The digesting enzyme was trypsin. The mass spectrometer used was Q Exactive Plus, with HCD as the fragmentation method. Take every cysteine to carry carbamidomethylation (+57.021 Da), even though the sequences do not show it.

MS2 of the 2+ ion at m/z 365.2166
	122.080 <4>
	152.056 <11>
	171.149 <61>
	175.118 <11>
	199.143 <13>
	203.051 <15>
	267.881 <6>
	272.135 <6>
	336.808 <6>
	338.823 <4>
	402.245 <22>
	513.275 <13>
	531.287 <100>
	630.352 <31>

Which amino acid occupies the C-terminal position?
It is arginine (R).

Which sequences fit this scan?
VVADLGR - fairly high

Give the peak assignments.
y1 +R (175.118), y5 (531.287), y6 +V (630.352), b2 +VV (199.143), y5-H2O (513.275), a2 (171.149)

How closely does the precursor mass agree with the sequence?
Calc. m/z 365.2163, error +0.8 ppm.

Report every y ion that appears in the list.
y1, y5 and y6.

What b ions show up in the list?
b2.

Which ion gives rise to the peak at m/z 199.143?
m/z 199.143 is assigned as b2, that is, the first 2 residues (VV), charge 1+.